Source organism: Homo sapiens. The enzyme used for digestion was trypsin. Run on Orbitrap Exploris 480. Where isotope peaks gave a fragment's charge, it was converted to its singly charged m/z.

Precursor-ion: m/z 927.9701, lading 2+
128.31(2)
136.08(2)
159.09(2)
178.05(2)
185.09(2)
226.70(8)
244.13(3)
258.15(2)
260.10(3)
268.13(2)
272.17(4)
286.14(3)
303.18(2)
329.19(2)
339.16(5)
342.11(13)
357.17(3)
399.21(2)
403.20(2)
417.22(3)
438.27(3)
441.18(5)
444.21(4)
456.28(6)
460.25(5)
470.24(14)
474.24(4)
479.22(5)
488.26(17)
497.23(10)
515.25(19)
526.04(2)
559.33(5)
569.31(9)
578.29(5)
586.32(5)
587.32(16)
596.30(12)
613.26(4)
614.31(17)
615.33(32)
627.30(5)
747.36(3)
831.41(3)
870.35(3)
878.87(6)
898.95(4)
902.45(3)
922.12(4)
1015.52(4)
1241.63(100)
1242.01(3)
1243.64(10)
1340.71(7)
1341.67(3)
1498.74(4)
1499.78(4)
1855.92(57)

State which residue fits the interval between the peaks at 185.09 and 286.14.
With a residue mass of 101.05, threonine (T) matches the gap of 101.05.

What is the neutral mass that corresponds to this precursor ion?
It is 1853.926 Da, since (m/z − 1.00728) × 2 gives that value.

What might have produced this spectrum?
PSTASAVPELATDPELEK, almost certain, 99%

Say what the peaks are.
| m/z | ion |
|---|---|
| 185.09 | b2 |
| 258.15 | a3 |
| 268.13 | b3-H2O |
| 286.14 | b3 |
| 339.16 | b4-H2O |
| 357.17 | b4 |
| 444.21 | b5 |
| 497.23 | b6-H2O |
| 515.25 | b6 |
| 586.32 | a7 |
| 596.30 | b7-H2O |
| 614.31 | b7 |
| 615.33 | y5 |
| 627.30 | internal PELATD |
| 831.41 | y7 |
| 902.45 | y8 |
| 1015.52 | y9 |
| 1241.63 | y11 |
| 1340.71 | y12 |
| 1498.74 | y14 |

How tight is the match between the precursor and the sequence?
The error is -0.1 ppm, given a calculated m/z of 927.9702.